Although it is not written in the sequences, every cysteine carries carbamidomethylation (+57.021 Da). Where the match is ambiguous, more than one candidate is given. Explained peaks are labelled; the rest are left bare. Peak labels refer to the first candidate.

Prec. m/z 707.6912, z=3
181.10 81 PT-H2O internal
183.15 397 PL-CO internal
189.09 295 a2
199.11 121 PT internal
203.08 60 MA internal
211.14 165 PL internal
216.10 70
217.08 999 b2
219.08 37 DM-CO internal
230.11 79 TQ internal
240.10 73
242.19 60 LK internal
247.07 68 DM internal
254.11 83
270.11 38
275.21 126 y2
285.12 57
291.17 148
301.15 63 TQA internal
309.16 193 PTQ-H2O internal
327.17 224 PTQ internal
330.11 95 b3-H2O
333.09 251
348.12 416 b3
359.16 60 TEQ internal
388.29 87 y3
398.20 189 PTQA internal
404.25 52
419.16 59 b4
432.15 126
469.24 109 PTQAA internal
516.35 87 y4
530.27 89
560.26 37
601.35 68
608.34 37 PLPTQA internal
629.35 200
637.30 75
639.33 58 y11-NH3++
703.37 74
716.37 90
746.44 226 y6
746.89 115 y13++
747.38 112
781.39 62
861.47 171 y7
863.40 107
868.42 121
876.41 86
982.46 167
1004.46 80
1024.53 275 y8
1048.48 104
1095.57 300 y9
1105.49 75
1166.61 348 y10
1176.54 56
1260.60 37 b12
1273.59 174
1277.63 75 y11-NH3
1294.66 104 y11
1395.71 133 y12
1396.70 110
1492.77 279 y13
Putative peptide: TDMAPLPTQAAYDTEQLKK
Match confidence: very strong, 99%
PTMs: none
Elemental formula: C92H149N23O32S
Theoretical neutral mass: 2120.0460 Da
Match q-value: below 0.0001
From protein: pyruvate dehydrogenase (acetyl-transferring) (LMXM_18_1380, E9ARS2)
Location: 31-49
Protein's organism: Leishmania mexicana
Neutral mass: 2120.052 Da
Residues whose order the peaks leave open: T1-D2, P5-L6, T14-E15

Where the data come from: Source species: Leishmania mexicana MHOM/GT/2001/U1103. Conditions of this sample: strain: MHOM/GT/2001/U1103 Cas9 T7; material: flagellar skeletons (axonemes) of promastigotes; genotype: parental (Cas9 T7); extract: detergent- and salt-insoluble flagellar skeleton fraction. Proteins were proteolysed with trypsin. The measurements used Q Exactive as the mass spectrometer and HCD for fragmentation.